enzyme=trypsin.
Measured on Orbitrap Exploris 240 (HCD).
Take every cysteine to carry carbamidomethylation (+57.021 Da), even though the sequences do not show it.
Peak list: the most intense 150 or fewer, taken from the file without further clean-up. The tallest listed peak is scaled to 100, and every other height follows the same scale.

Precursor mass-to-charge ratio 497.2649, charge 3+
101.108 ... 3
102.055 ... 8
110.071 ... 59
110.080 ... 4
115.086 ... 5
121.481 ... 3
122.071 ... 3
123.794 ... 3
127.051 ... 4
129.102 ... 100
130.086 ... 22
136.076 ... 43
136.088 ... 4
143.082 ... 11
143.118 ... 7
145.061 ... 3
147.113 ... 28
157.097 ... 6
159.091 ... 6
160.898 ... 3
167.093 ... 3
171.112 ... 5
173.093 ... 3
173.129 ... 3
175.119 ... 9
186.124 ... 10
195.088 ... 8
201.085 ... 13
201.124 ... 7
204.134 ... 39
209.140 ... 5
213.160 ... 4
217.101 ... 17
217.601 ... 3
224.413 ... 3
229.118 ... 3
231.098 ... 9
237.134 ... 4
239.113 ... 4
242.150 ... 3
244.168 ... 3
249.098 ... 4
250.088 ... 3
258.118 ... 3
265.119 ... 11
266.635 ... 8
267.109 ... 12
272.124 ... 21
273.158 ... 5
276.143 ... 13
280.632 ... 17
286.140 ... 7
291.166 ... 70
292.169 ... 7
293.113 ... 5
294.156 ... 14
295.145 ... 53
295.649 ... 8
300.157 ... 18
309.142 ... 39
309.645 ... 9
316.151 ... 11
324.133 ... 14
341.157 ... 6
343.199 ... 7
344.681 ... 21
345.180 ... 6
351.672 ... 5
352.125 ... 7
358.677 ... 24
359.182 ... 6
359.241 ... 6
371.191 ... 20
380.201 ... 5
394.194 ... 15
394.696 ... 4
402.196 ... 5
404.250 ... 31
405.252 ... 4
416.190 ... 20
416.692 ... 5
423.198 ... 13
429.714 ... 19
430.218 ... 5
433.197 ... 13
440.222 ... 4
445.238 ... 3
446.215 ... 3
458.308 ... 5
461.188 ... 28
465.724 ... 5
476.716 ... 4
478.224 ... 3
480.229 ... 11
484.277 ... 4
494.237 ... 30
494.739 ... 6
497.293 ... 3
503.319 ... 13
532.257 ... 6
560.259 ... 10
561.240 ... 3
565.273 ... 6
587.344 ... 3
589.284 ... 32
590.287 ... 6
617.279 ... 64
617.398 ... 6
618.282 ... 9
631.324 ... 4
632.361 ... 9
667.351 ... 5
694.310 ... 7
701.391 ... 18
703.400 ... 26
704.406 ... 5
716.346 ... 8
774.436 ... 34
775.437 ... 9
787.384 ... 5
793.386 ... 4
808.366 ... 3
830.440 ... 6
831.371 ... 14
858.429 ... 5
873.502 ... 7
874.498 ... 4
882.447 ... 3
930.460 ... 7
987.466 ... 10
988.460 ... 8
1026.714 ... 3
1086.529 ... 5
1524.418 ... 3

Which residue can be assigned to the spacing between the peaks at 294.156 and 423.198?
They sit 129.042 apart, and that matches glutamate (E) (residue mass 129.043).

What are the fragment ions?
a2 at 129.102, y3 at 291.166, b6 at 617.279, imm. H at 110.071, b6^2+ at 309.142, y2 at 204.134, y8 at 774.436, a6 at 589.284, y4 at 404.250, b10^2+ at 494.237, y1 at 147.113, HEGH internal at 461.188, y7 at 703.400, b7^2+ at 358.677, y1-NH3 at 130.086, AAE internal at 272.124, VAAE internal at 371.191, b9^2+ at 429.714, AEV internal at 300.157, b8^2+ at 394.194, HEG internal at 324.133, b3 at 294.156, b3-H2O at 276.143, y5 at 503.319, AE internal at 201.085, b4 at 423.198, HE internal at 267.109, AA internal at 143.082, b10 at 987.466, y2-H2O at 186.124, y6 at 632.361, b6 M+1 at 618.282, b6^2+ M+1 at 309.645, y8 M+1 at 775.437, imm. E at 102.055, b10 M+1 at 988.460, GH internal at 195.088, b7 at 716.346, y3 M+1 at 292.169, IS internal at 201.124, y7-H2O^2+ at 343.199, y9 at 873.502, VA-CO internal at 143.118, b10^2+ M+1 at 494.739, b2 at 157.097, a6 M+1 at 590.287, b7^2+ M+1 at 359.182, AA-CO internal at 115.086, VA internal at 171.112, y7 M+1 at 704.406, b9^2+ M+1 at 430.218, b9 at 858.429, b11 at 1086.529, y13^2+ at 667.351, b8 at 787.384, y3-H2O at 273.158, VH-CO internal at 209.140, b8^2+ M+1 at 394.696, HE-H2O internal at 249.098, y4 M+1 at 405.252, y9 M+1 at 874.498, HE-CO internal at 239.113, VH internal at 237.134, VI internal at 213.160, SG-H2O internal at 127.051, EV internal at 229.118, SG internal at 145.061, GH-CO internal at 167.093, IS-CO internal at 173.129, VAA internal at 242.150, imm. K at 101.108, AE-CO internal at 173.093

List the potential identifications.
1. GVHEGHVAAEVISGK: 99%
Further peaks fit a co-eluting peptide: YENEVALR (2+, m/z 497.25): y1 at 175.119, b2 at 293.113, y3 at 359.241, y4 at 458.308, y6 at 701.391, y7 at 830.440